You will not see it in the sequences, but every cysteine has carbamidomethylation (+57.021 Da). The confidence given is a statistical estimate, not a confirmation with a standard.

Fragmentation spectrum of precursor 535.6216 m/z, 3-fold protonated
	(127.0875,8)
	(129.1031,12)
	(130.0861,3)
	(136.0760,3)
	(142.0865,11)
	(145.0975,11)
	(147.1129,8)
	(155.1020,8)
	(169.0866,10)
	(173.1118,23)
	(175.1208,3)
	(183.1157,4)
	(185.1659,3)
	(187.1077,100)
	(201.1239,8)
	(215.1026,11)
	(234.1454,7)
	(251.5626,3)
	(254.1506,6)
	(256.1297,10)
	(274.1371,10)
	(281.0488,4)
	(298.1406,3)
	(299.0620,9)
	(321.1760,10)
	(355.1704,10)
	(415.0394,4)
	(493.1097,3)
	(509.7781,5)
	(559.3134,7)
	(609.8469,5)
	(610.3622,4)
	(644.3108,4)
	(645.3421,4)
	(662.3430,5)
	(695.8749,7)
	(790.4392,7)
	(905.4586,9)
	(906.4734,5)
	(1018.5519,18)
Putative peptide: DVTATVLDKNNISSK
Match probability: 99%
Molecular formula: C67H117N19O26
Mass error: +0.8 ppm
Taxon: Streptococcus pneumoniae
Measured neutral mass: 1603.843 Da
Stretches of unproven order: D1-V2, T3-T5, N10-I12
Fragment matches:
187.11,a2
1018.55,y9
129.10,y1-H2O
215.10,b2
274.14,internal TAT
256.13,internal TAT-H2O
321.18,y3
905.46,y8
201.12,internal VT
147.11,y1
234.15,y2
559.31,y10(2+)
790.44,y7
695.87,y13(2+)
662.34,y6
509.78,y9(2+)
298.14,b3-H2O
130.09,y1-NH3

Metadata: The study's record names Streptococcus pneumoniae TIGR4 and Streptococcus pneumoniae D39. Experimental condition: strain: TIGR4; genotype: wild type; material: cell lysate; extract: size-exclusion fractions 4-5, >10 kDa, SDS-PAGE band. Proteins were proteolysed with trypsin. Acquisition was done on Q Exactive HF.